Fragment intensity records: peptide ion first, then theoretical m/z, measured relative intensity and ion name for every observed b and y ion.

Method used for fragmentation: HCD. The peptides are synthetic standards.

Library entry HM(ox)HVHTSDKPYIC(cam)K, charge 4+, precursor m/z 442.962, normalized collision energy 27
340.675 | 100 <y5++>;
556.276 | 60 <y9++>;
680.344 | 60 <y5+>;
583.291 | 47 <y4+>;
420.228 | 43 <y3+>;
307.143 | 40 <y2+>;
416.873 | 37 <y10+++>;
545.248 | 37 <b9++>;
481.201 | 33 <b8++>;
521.229 | 30 <b4+>;
329.648 | 23 <b5++>;
624.806 | 23 <y10++>;
285.102 | 17 <b2+>;
422.160 | 17 <b3+>;
505.752 | 17 <y8++>;
544.594 | 17 <y13+++>;
396.186 | 13 <b10+++>;
449.896 | 13 <y11+++>;
495.582 | 13 <y12+++>;
147.113 | 10 <y1+>;
261.118 | 10 <b4++>;
404.723 | 10 <y6++>;
488.235 | 10 <b12+++>;
541.578 | 10 <b13+++>;
658.288 | 7 <b5+>;
380.171 | 3 <b6++>;
450.540 | 3 <b11+++>;
674.340 | 3 <y11++>;
808.439 | 3 <y6+>

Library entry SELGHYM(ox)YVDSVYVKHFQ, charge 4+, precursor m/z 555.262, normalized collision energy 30
217.082 | 100 <b2+>;
821.430 | 86 <y6+>;
147.076 | 73 <y1+>;
667.989 | 73 <y16+++>;
658.367 | 38 <y5+>;
411.219 | 37 <y6++>;
559.299 | 36 <y4+>;
630.294 | 33 <y15+++>;
561.783 | 28 <y9++>;
431.204 | 26 <y3+>;
504.269 | 26 <y8++>;
611.287 | 26 <y14+++>;
294.145 | 24 <y2+>;
847.898 | 14 <y13++>;
1122.558 | 14 <y9+>;
460.753 | 12 <y7++>;
766.366 | 10 <y12++>;
997.408 | 9 <b8+>;
711.003 | 8 <y17+++>;
692.848 | 7 <y11++>;
834.345 | 7 <b7+>;
1007.531 | 7 <y8+>;
329.687 | 6 <y5++>;
606.255 | 6 <b10++>;
920.499 | 6 <y7+>;
187.104 | 5 <y4+++>;
524.246 | 4 <b5+>

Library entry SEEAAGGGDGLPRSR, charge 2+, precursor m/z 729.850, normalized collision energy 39
217.082 | 100 <b2+>;
346.124 | 64 <b3+>;
685.410 | 43 <y6+>;
557.292 | 38 <y12++>;
621.813 | 27 <y13++>;
417.162 | 26 <b4+>;
175.119 | 21 <y1+>;
515.305 | 14 <y4+>;
521.773 | 14 <y11++>;
262.151 | 12 <y2+>;
486.254 | 11 <y10++>;
971.502 | 11 <y10+>;
1042.539 | 8 <y11+>;
457.744 | 7 <y9++>;
488.199 | 5 <b5+>;
429.233 | 4 <y8++>;
400.722 | 2 <y7++>;
774.290 | 2 <b9+>;
857.459 | 2 <y8+>;
914.480 | 2 <y9+>;
1113.576 | 2 <y12+>;
1197.549 | 2 <b13+>;
628.389 | 1 <y5+>